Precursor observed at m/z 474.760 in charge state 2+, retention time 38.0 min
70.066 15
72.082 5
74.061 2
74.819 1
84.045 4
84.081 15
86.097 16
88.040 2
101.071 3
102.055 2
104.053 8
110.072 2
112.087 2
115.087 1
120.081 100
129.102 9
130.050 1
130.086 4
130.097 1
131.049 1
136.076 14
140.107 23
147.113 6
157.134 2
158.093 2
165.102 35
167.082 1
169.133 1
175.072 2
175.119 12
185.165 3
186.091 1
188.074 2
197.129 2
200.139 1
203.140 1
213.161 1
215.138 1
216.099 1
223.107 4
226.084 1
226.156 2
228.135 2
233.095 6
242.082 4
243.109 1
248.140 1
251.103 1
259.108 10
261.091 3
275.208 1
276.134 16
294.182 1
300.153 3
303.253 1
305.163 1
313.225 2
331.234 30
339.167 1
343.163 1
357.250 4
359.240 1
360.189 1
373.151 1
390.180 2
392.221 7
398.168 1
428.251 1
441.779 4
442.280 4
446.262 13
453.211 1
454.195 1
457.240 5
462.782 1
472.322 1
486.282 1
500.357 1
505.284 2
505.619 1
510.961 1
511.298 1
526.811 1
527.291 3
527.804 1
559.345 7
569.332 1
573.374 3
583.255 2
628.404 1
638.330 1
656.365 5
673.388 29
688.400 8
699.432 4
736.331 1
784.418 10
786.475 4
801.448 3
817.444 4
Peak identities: 147.113 = y(1); 331.234 = y(2); 446.262 = y(3); 559.345 = y(4); 673.388 = y(5); 801.448 = y(6); 276.134 = b(2); 390.180 = b(3); 129.102 = y(1)-H2O; 130.086 = y(1)-NH3; 313.225 = y(2)-H2O; 428.251 = y(3)-H2O; 656.365 = y(5)-NH3; 784.418 = y(6)-NH3; 392.221 = y(6)-H2O++; 259.108 = b(2)-NH3; 373.151 = b(3)-NH3; 248.140 = a(2); 200.139 = NL-CO internal; 228.135 = NL internal; 243.109 = QN internal; 343.163 = NLD internal; 84.045 = immonium Q-NH3; 84.081 = immonium K-NH3; 86.097 = immonium L/I; 88.040 = immonium D; 101.071 = immonium Q; 120.081 = immonium F
Ranking:
* FQNLDK[Propionyl]K (90%)
Molecular formula: C43H69N11O13 | Monoisotopic mass: 947.5076 Da | Backbone bonds with an ion: 6 of 6 | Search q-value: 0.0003 | Taxon: Homo sapiens | Precursor neutral mass: 947.505 Da | Residues whose order the peaks leave open: none

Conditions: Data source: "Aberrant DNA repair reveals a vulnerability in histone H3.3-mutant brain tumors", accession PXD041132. The specimen is from Homo sapiens. Total extracts run on SDS-PAGE; histone and SNAP-H3.3 bands excised, propionylated, trypsin digested, C8 StageTip cleaned; C18 nanoLC 50-min gradient, Q Exactive HF DDA top10. The digest was prepared with trypsin. Acquisition: HCD on Q Exactive HF.